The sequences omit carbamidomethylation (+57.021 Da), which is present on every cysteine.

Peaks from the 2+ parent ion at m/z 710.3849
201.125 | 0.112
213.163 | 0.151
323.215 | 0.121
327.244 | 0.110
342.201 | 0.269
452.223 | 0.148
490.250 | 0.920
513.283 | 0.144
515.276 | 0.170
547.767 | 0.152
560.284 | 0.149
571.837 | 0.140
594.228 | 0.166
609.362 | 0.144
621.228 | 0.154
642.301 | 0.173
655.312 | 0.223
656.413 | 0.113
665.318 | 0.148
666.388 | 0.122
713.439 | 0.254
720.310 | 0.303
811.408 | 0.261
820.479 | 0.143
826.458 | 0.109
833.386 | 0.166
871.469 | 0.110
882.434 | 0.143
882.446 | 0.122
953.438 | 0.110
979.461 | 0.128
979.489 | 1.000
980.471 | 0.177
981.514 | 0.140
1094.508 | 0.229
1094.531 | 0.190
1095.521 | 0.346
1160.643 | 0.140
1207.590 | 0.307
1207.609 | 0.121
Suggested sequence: VLLDPACYEVIK 90%
Modifications: only the fixed ones
Molecular formula: C65H106N14O19S
Calculated mass: 1418.7479 Da
Error: +5.1 ppm
Matched intensity: 41%
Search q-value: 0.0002
Neutral mass: 1418.755 Da
Explained peaks:
- 811.408: y6
- 882.434: y7 +A
- 979.489: y8 +P
- 490.250: y8²⁺
- 1094.508: y9 +D
- 547.767: y9²⁺
- 1207.609: y10 +L
- 213.163: b2 +VL
- 609.362: b6
- 342.201: LLD internal

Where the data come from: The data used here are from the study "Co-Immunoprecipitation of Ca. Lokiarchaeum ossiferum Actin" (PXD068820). Organism(s): Candidatus Lokiarchaeum ossiferum. The sample: material: formaldehyde-crosslinked cell lysate; treatment: IgG beads (control); extract: immunoprecipitation, on-bead digest. Digested with trypsin. The instrument was timsTOF HT.